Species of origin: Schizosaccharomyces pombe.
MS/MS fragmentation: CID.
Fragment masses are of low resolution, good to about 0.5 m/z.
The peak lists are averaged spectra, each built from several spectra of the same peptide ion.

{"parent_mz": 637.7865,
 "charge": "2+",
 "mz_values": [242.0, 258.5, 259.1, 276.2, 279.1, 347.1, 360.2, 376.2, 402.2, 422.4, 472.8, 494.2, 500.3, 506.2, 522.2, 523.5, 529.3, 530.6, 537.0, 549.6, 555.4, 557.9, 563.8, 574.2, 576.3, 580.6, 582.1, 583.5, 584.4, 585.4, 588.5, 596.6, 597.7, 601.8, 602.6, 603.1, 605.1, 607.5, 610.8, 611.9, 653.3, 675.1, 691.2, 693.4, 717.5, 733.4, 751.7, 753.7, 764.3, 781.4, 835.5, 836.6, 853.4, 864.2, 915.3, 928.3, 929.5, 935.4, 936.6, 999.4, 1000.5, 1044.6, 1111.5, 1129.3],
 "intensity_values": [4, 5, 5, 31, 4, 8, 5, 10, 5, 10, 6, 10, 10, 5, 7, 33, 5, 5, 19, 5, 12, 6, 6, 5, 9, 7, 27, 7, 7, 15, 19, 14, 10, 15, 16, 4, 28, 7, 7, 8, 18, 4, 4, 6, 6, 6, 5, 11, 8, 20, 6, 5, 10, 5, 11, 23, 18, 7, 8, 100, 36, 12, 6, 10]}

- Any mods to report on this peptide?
  The answer is yes: oxidation on M4 and carbamidomethylation on C7.

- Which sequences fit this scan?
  {"FQAM(+15.99)QAC(+57.02)FQK": "confident"}

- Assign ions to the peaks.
  259.1 b2-NH3+, 276.2 b2+, 347.1 b3+, 422.4 y3+, 494.2 b4+, 500.3 y8++, 582.1 y4+, 653.3 y5+, 693.4 b6+, 764.3 y6-NH3+, 781.4 y6+, 835.5 b7-H2O+, 853.4 b7+, 928.3 y7+, 999.4 y8+, 1111.5 b9-NH3+

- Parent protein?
  Mitochondrial intermembrane space import and assembly protein 40 (mia40, P87059), residues 237 to 246.